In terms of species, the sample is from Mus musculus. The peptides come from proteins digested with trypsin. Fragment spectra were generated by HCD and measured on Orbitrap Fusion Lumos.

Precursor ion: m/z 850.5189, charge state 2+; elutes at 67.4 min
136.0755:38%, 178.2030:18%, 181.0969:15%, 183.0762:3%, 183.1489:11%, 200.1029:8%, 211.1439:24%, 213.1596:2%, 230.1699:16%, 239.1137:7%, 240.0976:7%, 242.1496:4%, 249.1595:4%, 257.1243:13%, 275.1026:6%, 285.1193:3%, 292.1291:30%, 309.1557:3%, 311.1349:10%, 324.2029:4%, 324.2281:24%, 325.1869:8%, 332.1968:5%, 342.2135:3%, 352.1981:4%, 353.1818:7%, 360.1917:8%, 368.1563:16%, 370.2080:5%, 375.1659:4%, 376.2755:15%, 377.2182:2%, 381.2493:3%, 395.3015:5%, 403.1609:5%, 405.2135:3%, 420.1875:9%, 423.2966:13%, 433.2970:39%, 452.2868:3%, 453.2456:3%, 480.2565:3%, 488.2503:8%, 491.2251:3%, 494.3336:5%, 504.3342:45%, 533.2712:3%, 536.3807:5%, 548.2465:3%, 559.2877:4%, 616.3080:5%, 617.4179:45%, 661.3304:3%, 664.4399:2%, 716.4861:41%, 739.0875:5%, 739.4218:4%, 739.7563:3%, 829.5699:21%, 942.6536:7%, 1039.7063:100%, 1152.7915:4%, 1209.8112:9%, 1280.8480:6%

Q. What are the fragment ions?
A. 136.0755 immonium Y | 183.1489 int. LP-CO | 200.1029 int. QA | 211.1439 int. LP | 213.1596 int. IV | 230.1699 cleaved tag | 242.1496 int. AGL | 257.1243 int. QQ | 275.1026 b2-NH3 | 292.1291 b2 | 324.2281 int. LPL | 370.2080 int. QAGL | 376.2755 y1 | 381.2493 int. GLPL | 403.1609 b3-NH3 | 420.1875 b3 | 423.2966 int. PLIV | 433.2970 y2 | 491.2251 b4 | 504.3342 y3 | 536.3807 int. PLIVL | 548.2465 b5 | 617.4179 y4 | 661.3304 b6 | 716.4861 y5 | 829.5699 y6 | 942.6536 y7 | 1039.7063 y8 | 1152.7915 y9 | 1209.8112 y10 | 1280.8480 y11

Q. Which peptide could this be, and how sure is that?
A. YQQAGLPLIVLAGK(+229.16)
Estimated probability: 99%

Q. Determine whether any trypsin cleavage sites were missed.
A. Missed sites: 0.

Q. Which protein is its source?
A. Cytoplasmic aconitate hydratase (Aco1, P28271), residues 759 to 772.

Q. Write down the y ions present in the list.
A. y1, y2, y3, y4, y5, y6, y7, y8, y9, y10 and y11.

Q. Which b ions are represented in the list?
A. b2, b3, b4, b5 and b6.